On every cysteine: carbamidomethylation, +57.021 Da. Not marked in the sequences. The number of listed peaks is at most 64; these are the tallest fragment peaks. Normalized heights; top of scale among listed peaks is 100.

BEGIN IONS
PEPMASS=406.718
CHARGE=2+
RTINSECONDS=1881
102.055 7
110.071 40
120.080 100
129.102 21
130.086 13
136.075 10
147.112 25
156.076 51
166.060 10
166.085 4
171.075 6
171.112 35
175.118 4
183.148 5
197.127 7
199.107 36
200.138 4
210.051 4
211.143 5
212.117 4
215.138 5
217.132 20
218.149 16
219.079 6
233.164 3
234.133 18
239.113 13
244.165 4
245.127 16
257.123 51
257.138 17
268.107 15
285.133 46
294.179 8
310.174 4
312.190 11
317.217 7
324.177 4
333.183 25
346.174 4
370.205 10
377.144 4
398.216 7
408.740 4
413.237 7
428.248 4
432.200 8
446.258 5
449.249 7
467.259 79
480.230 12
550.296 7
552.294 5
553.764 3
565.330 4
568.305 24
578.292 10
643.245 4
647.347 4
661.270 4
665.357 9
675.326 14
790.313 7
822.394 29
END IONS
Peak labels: 156.076 [y1]; 257.123 [y2]; 370.205 [y3]; 467.259 [y4]; 234.133 [y4++]; 568.305 [y5]; 665.357 [y6]; 333.183 [y6++]; 245.127 [b2]; 346.174 [b3]; 239.113 [y2-H2O]; 449.249 [y4-H2O]; 550.296 [y5-H2O]; 647.347 [y6-H2O]; 324.177 [y6-H2O++]; 217.132 [a2]; 171.112 [int(PT-CO)]; 183.148 [int(PI-CO)]; 197.127 [int(IT-H2O)]; 199.107 [int(PT)]; 211.143 [int(PI)]; 215.138 [int(IT)]; 294.179 [int(TPI-H2O)]; 312.190 [int(TPI)]; 413.237 [int(TPIT)]; 110.071 [immonium H]; 120.080 [immonium F]
Proposed peptide: FPTPITH
Estimated probability: 99%
Calculated mass: 811.4228 Da
Backbone bonds with an ion: 6 of 6
Protein match: Ribosomal protein (LOC116298102, A0A6P8IAQ9)
Residues: 133-139
Neutral mass: 811.421 Da
Termini: one end was not made by the enzyme
Order taken from the database: none

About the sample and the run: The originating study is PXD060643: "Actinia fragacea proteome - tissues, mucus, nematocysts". The sample comes from Actinia fragacea. Recorded for this sample: extract: SDT buffer protein extract, trypsin digest. Proteins were digested with trypsin. Fragment spectra were generated by HCD and measured on Q Exactive HF.